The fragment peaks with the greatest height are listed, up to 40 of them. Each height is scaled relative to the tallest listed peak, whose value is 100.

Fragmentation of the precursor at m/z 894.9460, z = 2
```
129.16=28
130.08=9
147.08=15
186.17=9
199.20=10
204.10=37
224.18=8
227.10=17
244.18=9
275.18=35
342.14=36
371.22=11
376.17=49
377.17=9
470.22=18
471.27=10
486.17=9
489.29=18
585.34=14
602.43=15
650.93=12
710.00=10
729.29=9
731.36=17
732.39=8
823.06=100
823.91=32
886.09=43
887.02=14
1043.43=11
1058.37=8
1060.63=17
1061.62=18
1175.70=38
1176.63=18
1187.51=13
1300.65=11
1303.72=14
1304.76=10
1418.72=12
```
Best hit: GSPEDKDSEIELLTAGK
Conf.: near certain, 99%
Modified residues: none
Calculated mass: 1787.8789 Da
Precursor error: -0.8 ppm
Matched intensity: 77%
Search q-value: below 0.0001
Residues the ladder does not order: G1-S2, P3-E4, S8-I10
Annotation: y1-H2O = 129.16 | y1 = 147.08 | y2-H2O = 186.17 | y2 = 204.10 | b3-H2O = 224.18 | y3 = 275.18 | b4 = 371.22 | y4 = 376.17 | y4 isotope = 377.17 | b5 = 486.17 | y5 = 489.29 | y6-NH3 = 585.34 | y6 = 602.43 | b12++ = 650.93 | y13++ = 710.00 | b7 = 729.29 | y7 = 731.36 | y7 isotope = 732.39 | y15++ = 823.06 | precursor-H2O++ = 886.09 | b10 = 1058.37 | y10 = 1060.63 | y11 = 1175.70 | y11 isotope = 1176.63 | b11 = 1187.51 | b12 = 1300.65 | y12 = 1303.72 | y12 isotope = 1304.76 | y13 = 1418.72

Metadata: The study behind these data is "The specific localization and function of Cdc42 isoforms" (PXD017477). Sample: Homo sapiens. Experimental condition: strain: HEK; material: cell lysate; extract: GFP-Trap immunoprecipitation, on-bead trypsin/LysC digest; time: 2 days after transfection. The enzyme used for digestion was trypsin. Peptides were fragmented with HCD and the spectra were recorded on Orbitrap Fusion. Fragment masses are of low resolution, good to about 0.5 m/z.